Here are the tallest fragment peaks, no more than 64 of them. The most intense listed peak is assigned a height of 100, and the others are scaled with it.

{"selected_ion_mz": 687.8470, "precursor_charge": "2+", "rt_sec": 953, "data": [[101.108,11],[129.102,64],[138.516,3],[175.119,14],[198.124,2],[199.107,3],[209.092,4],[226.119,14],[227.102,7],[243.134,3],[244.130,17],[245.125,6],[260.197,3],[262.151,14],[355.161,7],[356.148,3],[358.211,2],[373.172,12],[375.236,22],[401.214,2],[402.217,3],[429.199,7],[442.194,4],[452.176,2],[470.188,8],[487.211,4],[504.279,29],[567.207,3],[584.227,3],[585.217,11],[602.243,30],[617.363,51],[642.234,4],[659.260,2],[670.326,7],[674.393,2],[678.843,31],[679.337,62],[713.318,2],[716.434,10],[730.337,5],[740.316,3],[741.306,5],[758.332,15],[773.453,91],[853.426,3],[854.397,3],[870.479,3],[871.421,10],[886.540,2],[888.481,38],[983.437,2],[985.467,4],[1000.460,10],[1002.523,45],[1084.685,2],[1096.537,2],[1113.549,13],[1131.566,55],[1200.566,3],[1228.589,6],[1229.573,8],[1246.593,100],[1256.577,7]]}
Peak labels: y11 1246.59; y7 773.45; precursor-NH3(2+) 679.34; y10 1131.57; y5 617.36; y9 1002.52; y8 888.48; precursor-H2O(2+) 678.84; b5 602.24; y4 504.28; y3 375.24; b2 244.13; b7 758.33; y1 175.12; y2 262.15; b2-H2O 226.12; b10 1113.55; b3 373.17; a1 101.11; b5-NH3 585.22; y6 716.43; b9 1000.46; b8 871.42; y11-NH3 1229.57; b4-NH3 470.19; b2-NH3 227.10; b3-H2O 355.16; y11-H2O 1228.59; y2-NH3 245.13; b7-NH3 741.31; a7 730.34; b6-NH3 642.23; b4 487.21; b11 1200.57; b8-NH3 854.40; b3-NH3 356.15; b7-H2O 740.32; b5-H2O 584.23; IE internal 243.13; b6 659.26; b9-NH3 983.44; y3-NH3 358.21
Potential peptides:
#1 KDENDGVIEISR | 99%
PTMs: none
Chemical formula: C56H95N17O23
Precursor mass error: +0.6 ppm
Species: Methanococcus maripaludis
Measured neutral mass: 1373.679 Da

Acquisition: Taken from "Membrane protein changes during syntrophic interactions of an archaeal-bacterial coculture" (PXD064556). Species listed for the study: Nitratidesulfovibrio vulgaris str. Hildenborough and Methanococcus maripaludis S2. Conditions of this sample: treatment: monoculture; material: whole cells; medium: CCMA medium, anaerobic, 37 °C; time: stationary phase. Proteins were digested with trypsin. MS/MS on Orbitrap Exploris 480, fragmentation by HCD.